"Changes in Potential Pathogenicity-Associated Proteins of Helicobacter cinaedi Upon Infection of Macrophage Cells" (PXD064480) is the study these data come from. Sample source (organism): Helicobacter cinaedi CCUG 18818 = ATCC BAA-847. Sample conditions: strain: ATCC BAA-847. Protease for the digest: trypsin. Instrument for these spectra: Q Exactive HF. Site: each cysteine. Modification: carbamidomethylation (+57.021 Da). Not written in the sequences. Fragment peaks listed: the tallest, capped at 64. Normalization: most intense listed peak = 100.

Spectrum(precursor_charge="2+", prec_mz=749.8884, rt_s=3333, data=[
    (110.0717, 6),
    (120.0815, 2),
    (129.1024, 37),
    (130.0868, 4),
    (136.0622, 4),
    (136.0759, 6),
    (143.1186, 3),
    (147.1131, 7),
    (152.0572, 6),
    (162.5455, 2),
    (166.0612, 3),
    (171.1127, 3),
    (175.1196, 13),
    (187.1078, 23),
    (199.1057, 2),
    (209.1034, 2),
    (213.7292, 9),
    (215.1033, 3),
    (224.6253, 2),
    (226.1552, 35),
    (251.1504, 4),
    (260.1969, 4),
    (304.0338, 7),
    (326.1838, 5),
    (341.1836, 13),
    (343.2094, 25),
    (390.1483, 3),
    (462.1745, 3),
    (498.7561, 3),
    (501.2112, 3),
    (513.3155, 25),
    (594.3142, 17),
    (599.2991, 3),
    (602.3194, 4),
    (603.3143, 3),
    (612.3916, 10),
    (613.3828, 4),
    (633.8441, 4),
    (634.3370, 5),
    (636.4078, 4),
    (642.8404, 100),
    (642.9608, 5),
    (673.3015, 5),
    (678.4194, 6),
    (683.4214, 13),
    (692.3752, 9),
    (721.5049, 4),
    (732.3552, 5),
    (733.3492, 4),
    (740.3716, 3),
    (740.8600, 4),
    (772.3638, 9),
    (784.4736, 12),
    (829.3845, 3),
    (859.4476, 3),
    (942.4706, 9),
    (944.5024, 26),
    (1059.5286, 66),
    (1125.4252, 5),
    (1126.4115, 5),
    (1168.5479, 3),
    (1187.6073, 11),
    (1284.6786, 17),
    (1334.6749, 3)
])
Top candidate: DVPKDCTAVGIPAR, 0.99
PTMs: only the fixed ones | Chemical formula: C63H107N19O21S | Monoisotopic mass: 1497.7610 Da | Mass error: +0.9 ppm | Bonds covered: 10 of 13 | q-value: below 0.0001 | Protein: Serine acetyltransferase (cysE, A0AAI8QI69) | Location: 165-178 | Residues the ladder does not order: A8-V9, G10-I11, P12-A13
Fragment assignments: y1 at 175.12, y3 at 343.21, y5 at 513.32, y7 at 683.42, y8 at 784.47, y9 at 944.50, y10 at 1059.53, y11^2 at 594.31, y12 at 1284.68, y12^2 at 642.84, y13^2 at 692.38, b2 at 215.10, y3-NH3 at 326.18, a2 at 187.11, int. AV-CO at 143.12, int. AV at 171.11, int. PK at 226.16, int. PKD at 341.18, int. PKDC at 501.21, int. PKDCTA at 673.30